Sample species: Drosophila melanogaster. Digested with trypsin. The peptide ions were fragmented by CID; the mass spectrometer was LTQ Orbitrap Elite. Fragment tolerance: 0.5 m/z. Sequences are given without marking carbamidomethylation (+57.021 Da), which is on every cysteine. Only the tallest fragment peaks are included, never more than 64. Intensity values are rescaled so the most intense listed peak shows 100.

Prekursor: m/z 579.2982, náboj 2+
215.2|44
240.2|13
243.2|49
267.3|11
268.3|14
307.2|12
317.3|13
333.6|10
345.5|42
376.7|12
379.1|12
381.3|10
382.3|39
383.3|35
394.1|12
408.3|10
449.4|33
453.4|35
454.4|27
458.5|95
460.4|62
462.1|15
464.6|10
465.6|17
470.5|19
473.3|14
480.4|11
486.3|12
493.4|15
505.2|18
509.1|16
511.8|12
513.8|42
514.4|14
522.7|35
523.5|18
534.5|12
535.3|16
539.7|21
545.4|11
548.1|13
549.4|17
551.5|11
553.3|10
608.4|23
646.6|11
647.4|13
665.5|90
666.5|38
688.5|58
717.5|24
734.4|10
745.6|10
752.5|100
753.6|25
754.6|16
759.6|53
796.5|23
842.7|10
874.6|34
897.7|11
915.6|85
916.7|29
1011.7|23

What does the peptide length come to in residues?
11 amino acid residues.

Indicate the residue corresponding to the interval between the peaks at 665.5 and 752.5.
The match is serine (S): gap 87.0, residue mass 87.0.

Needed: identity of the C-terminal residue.
That is lysine (K).

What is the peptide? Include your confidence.
LEYSGPGHGIK (confident, 99%)

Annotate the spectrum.
215.2 [a2] | 243.2 [b2] | 317.3 [y3] | 454.4 [y4] | 458.5 [y9²⁺] | 493.4 [b4] | 608.4 [y6] | 647.4 [b6] | 665.5 [y7] | 666.5 [y7 13C] | 752.5 [y8] | 753.6 [y8 13C] | 915.6 [y9] | 916.7 [y9 13C] | 1011.7 [b10]